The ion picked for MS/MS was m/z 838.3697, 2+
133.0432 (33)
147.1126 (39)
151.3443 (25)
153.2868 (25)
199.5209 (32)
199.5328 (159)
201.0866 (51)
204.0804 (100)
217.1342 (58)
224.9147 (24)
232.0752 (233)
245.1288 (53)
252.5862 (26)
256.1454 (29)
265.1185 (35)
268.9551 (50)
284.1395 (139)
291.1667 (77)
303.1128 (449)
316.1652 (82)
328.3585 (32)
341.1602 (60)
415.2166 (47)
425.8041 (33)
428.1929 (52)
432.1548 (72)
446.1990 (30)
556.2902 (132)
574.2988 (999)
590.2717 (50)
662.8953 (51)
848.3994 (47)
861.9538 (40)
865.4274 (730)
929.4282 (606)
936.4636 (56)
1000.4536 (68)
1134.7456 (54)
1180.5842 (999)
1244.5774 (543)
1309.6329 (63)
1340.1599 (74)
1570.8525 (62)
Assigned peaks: y5 590.2717 | y9 929.4282 | y10 1000.4536 | y12 1244.5774 | b2 232.0752 | b3 303.1128 | b4 432.1548 | y9-CH4SO 865.4274 | y10-CH4SO 936.4636 | y12-CH4SO 1180.5842 | y13-CH4SO 1309.6329 | a1 133.0432 | a2 204.0804 | internal PFA 316.1652
Best candidate: C[Carbamidomethyl]AAEPFAPGANPM[Oxidation]NGR
How sure: 0.90
Calculated mass: 1674.7243 Da
Bonds covered: 6 of 15
Neutral mass: 1674.725 Da
Order not shown by the fragments: C1-A2, P5-F6, P8-N11, P12-R16

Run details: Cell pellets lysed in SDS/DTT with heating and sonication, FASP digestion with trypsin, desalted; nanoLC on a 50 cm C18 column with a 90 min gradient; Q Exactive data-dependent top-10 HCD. Experimental condition: organism: Treponema phagedenis; material: cell pellet. Digestion protease: trypsin. MS used: Q Exactive.